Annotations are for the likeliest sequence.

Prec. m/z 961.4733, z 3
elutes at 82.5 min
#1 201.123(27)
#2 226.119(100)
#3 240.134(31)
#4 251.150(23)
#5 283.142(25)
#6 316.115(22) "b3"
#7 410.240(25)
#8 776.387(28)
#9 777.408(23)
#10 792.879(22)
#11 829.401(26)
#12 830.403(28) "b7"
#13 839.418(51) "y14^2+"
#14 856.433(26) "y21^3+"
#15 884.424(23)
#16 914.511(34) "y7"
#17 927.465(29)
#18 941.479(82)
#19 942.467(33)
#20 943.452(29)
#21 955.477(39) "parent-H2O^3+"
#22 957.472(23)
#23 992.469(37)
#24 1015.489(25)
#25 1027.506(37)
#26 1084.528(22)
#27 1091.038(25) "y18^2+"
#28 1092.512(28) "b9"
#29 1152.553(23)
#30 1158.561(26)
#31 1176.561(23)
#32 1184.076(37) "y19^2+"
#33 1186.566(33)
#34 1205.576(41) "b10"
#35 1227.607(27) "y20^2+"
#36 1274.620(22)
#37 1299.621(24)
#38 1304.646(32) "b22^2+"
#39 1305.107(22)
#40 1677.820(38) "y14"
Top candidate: EADLSWKDFLPEGEDVHHFLLEQK
Est. probability: 90%
Modified residues: none
Calculated mass: 2881.3923 Da
Mass error: +2.0 ppm
Share of listed intensity explained: 34%
Cleavages seen: 9 of 23
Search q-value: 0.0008
Source protein: Eukaryotic translation initiation factor 4 gamma 3 (Eif4g3, Q80XI3)
Position in protein: 1372-1395
Precursor neutral mass: 2881.398 Da
Residues whose order the peaks leave open: E1-D3, D8-F9, P11-H17, H18-E22, Q23-K24

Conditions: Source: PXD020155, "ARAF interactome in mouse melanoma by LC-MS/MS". The sample comes from Mus musculus. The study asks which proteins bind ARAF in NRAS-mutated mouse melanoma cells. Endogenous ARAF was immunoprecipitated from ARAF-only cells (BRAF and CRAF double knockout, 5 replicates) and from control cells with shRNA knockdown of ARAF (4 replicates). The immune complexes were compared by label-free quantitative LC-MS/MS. Sample details: strain: NRAS-mutated mouse melanoma cells; material: cultured melanoma cells; medium: HAM F-12 with 10% fetal bovine serum; extract: anti-ARAF immunoprecipitation, on-bead tryptic digest. The proteins were cleaved with trypsin. Instrument: Q Exactive HF-X, HCD.